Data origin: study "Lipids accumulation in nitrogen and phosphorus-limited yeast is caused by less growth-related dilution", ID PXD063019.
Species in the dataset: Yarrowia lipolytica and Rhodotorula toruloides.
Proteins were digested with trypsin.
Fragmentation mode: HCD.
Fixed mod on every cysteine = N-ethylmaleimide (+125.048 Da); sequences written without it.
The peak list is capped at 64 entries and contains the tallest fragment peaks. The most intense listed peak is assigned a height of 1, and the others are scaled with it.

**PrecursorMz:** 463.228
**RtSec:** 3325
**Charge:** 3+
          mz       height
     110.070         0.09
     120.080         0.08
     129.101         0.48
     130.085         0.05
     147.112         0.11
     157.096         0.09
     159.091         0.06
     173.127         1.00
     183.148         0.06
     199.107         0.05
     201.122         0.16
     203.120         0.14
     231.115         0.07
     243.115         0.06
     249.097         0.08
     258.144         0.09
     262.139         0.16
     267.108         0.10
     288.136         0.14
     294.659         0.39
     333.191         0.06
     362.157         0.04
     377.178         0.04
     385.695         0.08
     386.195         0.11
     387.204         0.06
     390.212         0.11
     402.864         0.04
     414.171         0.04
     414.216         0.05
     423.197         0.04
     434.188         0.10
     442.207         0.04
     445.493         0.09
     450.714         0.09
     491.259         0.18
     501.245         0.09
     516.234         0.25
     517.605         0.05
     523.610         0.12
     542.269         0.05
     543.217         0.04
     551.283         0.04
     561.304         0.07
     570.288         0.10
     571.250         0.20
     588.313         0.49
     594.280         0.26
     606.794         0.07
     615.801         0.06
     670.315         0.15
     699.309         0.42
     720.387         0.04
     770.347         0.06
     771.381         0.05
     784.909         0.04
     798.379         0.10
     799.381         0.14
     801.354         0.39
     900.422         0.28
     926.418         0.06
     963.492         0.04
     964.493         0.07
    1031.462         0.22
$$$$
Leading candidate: SLGVMVMVHGDDK
Estimated probability: 0.99
Next best: none close
Elemental formula: C58H98N16O19S2; Explained intensity: 54%; Cleavages seen: 10 of 12; Stretches of unproven order: S1-L2, G10-D11
Annotation: 110.07 = H immonium | 129.10 = y1-H2O | 130.09 = y1-NH3 | 147.11 = y1 | 157.10 = int GV | 173.13 = a2 | 201.12 = b2 | 203.12 = int VM-CO | 231.12 = int VM | 258.14 = b3 | 262.14 = y2 | 288.14 = int GVM | 362.16 = int MVM | 387.20 = int GVMV | 434.19 = y4 | 450.71 = y8++ | 516.23 = y9++ | 571.25 = y5 | 594.28 = y11++ | 670.32 = y6 | 801.35 = y7 | 900.42 = y8 | 1031.46 = y9